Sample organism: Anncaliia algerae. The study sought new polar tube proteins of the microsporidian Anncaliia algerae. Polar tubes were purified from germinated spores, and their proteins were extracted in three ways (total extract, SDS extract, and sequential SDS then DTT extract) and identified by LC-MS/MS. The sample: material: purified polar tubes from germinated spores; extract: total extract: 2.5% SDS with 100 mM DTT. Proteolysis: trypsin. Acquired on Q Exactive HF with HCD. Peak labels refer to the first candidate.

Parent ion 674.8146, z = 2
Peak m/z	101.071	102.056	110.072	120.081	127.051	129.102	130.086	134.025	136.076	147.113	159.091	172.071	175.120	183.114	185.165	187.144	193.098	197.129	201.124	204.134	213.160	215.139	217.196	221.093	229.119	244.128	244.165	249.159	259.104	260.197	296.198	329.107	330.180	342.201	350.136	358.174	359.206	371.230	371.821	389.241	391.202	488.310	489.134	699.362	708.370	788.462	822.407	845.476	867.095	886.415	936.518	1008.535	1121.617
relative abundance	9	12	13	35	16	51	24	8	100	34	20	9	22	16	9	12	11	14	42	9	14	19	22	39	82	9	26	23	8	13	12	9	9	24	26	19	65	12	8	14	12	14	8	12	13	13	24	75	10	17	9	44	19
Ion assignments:
| m/z | ion |
|---|---|
| 147.113 | y1 |
| 244.165 | y2 |
| 391.202 | y3 |
| 886.415 | y7 |
| 221.093 | b2 |
| 350.136 | b3 |
| 129.102 | y1-H2O |
| 130.086 | y1-NH3 |
| 708.370 | y6-CH4SO |
| 193.098 | a2 |
| 102.056 | imm(E) |
| 120.081 | imm(F) |
| 136.076 | imm(Y) |
Best hit: YGEINSFFM(+15.99)PK - 0.99
PTMs: oxidation on M9; Formula: C63H89N13O18S; Matched intensity: 34%; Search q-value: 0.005; Protein: RRM domain-containing protein (H312_00469, A0A059F5C9); Residues: 212-222; Taxon: Anncaliia algerae; Precursor neutral mass: 1347.615 Da
Probably co-isolated: IDLYGSNVVEIK, 2+, precursor 675.37. Ions: b2 229.119, y2 260.197, b3 342.201, y3 389.241, y4 488.310, y8 845.476, y9 1008.535, y10 1121.617